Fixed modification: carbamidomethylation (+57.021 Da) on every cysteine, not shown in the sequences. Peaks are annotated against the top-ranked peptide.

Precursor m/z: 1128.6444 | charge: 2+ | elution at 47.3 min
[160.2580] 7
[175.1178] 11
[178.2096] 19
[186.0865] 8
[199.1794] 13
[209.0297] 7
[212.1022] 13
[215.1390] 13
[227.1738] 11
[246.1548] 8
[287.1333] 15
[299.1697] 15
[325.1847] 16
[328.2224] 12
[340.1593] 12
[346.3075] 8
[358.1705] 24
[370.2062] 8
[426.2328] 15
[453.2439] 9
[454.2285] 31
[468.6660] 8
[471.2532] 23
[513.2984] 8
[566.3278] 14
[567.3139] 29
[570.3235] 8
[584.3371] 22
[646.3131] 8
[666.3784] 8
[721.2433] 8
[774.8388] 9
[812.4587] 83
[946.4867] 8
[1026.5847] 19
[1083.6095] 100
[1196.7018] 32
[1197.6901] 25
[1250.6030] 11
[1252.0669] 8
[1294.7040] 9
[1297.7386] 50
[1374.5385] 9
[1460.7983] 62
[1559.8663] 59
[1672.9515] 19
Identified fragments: 175.12 = y1; 186.09 = int. AN; 199.18 = a2; 212.10 = int. PN; 215.14 = int. IT; 227.17 = b2; 246.15 = y2; 287.13 = int. TAN; 299.17 = int. NAI; 325.18 = int. IPN; 328.22 = b3; 358.17 = int. TANA; 370.21 = int. ANAI; 426.23 = int. TIPN; 454.23 = int. PNIE; 471.25 = y4-NH3; 513.30 = b5; 566.33 = b6-H2O; 567.31 = b6-NH3; 584.34 = b6; 812.46 = y7; 1026.58 = y9; 1083.61 = y10; 1196.70 = y11; 1297.74 = y12; 1460.80 = y13; 1559.87 = y14; 1672.95 = y15
Putative peptide: IITANAIVYTIGTIPNIEIAR, probability 99%
Intensity explained: 80% | Backbone bonds with an ion: 13 of 20 | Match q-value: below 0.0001 | Organism: Flavobacterium johnsoniae | Precursor neutral mass: 2255.274 Da

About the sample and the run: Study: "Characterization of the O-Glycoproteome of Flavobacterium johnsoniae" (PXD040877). The material is from Flavobacterium johnsoniae UW101. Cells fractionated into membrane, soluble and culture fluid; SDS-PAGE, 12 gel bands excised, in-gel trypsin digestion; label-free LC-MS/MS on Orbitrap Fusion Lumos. Experimental condition: strain: UW101; material: soluble fraction; extract: SDS-PAGE gel bands, trypsin digest. Digested with trypsin. The data come from Orbitrap Fusion Lumos.